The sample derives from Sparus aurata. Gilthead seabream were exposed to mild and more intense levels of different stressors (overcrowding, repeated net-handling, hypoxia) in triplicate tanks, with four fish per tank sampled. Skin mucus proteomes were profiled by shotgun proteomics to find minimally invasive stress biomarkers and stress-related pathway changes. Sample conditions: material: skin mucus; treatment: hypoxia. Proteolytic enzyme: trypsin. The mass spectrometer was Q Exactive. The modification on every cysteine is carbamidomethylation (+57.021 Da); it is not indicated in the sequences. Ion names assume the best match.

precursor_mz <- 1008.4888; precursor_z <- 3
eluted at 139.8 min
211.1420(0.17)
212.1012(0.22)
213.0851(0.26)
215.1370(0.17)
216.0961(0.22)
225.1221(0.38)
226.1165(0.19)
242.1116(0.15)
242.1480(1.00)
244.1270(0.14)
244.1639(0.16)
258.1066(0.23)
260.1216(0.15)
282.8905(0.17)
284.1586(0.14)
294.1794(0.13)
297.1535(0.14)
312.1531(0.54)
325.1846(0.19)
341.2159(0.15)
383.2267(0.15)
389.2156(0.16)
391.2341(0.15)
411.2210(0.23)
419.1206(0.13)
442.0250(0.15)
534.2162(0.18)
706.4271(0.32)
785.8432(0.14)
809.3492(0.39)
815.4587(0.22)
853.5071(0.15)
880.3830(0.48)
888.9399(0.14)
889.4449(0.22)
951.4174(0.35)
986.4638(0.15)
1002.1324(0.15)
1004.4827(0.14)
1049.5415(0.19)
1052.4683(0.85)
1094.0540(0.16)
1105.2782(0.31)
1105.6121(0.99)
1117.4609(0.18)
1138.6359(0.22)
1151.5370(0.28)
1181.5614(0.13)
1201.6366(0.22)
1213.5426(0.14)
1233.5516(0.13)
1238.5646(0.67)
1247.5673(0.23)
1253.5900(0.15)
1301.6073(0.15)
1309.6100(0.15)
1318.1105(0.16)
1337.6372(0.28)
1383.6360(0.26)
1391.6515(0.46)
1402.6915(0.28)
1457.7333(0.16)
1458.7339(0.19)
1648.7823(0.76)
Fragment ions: 391.23 y3 +LMK, 809.35 y6 +CEE, 880.38 y7 +A, 951.42 y8 +A, 1052.47 y9 +T, 1151.54 y10 +V, 1238.56 y11 +S, 1337.64 y12 +V, 1648.78 y15 +PDV, 888.94 y16++ +K, 1253.59 y22++, 1318.11 y23++ +E, 1391.65 y24++ +F, 242.15 b2 +LQ, 389.22 b3 +F, 1247.57 b10, 1309.61 y23-NH3++, 225.12 b2-NH3, 1117.46 b9-NH3, 213.09 internal PD, 226.12 internal TAA-H2O, 244.13 internal TAA, 258.11 internal EQ, 312.15 internal PDV, 411.22 internal PDVV, 419.12 internal CEE, 534.22 internal QFEE, 889.44 y16++ M+1
Match: LQFEEQMNNIKPDVVSVTAACEELMK
How sure: 99%
Mods: only the fixed ones
Elemental formula: C129H211N33O44S3
Explained intensity: 56%
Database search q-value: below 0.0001
From protein: Diaphanous related formin 1 (DIAPH1, A0A671UCZ0)
Location: 842-867
Protein's organism: Sparus aurata
Neutral mass: 3022.445 Da
Residues whose order the peaks leave open: L1-Q2, E5-I10, P12-V14, C21-E23, L24-K26